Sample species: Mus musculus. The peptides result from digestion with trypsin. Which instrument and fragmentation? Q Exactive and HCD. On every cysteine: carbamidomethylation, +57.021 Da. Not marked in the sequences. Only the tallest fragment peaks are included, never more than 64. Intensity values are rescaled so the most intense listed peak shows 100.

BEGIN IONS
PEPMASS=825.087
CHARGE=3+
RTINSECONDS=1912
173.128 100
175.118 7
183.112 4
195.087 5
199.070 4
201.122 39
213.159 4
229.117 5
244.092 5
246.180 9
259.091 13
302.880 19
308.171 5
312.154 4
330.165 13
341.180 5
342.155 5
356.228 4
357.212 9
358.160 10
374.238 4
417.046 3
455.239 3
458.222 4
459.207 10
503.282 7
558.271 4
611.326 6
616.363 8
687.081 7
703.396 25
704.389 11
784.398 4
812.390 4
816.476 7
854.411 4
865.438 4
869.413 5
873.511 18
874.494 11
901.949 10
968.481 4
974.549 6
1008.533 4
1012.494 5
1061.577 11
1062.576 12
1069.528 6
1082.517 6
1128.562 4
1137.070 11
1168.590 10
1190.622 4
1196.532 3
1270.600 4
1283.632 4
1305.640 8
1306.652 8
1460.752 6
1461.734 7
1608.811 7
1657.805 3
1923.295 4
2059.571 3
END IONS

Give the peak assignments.
y2 246.180, y3 374.238, y4 503.282, y5 616.363, y6 703.396, y7 816.476, y8 873.511, y9 974.549, y10 1061.577, y11 1190.622, y12 1305.640, y14 1461.734, y15 1608.811, y17(2+) 901.949, y21(2+) 1137.070, b2 201.122, b3 330.165, b4 459.207, b5 558.271, b8 865.438, b9 1012.494, b10 1069.528, b11 1168.590, b12 1283.632, y3-18 356.228, y3-17 357.212, y21-17(2+) 1128.562, b2-18 183.112, b3-18 312.154, a2 173.128, int. GH 195.087, int. VL 213.159, int. VE 229.117, int. EE 259.091, int. LGH 308.171, int. GHF 342.155, int. VEE 358.160, int. LGHF 455.239, int. SLEQ 458.222, y10 M+1 1062.576, y12 M+1 1306.652

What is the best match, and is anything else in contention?
TVEEVLGHFGVN[Deamidated]ESTGLSLEQVK (99%)

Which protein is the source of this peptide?
Sarcoplasmic/endoplasmic reticulum calcium ATPase 2 (Atp2a2, O55143), residues 8 to 30.

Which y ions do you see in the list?
y2, y3, y4, y5, y6, y7, y8, y9, y10, y11, y12, y14, y15, y17 and y21.

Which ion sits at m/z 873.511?
m/z 873.511 = y8; the last 8 residues (GLSLEQVK), charge 1+.